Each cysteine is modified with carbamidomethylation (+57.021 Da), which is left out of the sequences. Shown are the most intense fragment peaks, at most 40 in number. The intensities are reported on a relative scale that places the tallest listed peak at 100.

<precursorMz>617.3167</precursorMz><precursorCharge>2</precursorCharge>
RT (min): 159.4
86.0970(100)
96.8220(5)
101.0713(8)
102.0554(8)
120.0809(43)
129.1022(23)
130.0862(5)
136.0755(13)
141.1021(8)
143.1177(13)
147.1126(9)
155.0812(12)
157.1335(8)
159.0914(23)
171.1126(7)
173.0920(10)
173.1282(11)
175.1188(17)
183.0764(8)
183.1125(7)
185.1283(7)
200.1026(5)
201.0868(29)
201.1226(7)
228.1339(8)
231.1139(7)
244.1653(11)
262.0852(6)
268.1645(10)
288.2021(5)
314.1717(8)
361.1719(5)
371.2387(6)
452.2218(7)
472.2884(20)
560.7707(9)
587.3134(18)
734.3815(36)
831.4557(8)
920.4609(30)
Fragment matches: immonium L/I = 86.0970; immonium F = 120.0809; y6 = 734.3815; y7 = 920.4609; b2 = 201.0868; immonium W = 159.0914; y4 = 472.2884; y5 = 587.3134; y1 = 175.1188; a2 = 173.0920; b3 = 314.1717; a1 = 102.0554; int. AI-CO = 157.1335; b2-H2O = 183.0764; y7-NH3++ = 452.2218; int. AI = 185.1283; y3 = 371.2387
Ranking: {"EAIWFDTPVR": "99%"}
Modifications: none; Elemental formula: C58H84N14O16; Mass error: -0.1 ppm; Cleavages seen: 7 of 9; Precursor neutral mass: 1232.619 Da

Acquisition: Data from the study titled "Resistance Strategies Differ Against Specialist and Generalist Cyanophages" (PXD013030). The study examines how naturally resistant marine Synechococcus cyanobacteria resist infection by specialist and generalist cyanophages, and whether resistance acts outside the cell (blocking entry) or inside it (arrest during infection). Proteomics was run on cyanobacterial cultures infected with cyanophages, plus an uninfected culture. Conditions of this sample: organism: Synechococcus; treatment: cyanophage infection. Proteins were proteolysed with trypsin. The mass spectrometer used was Q Exactive, with HCD as the fragmentation method.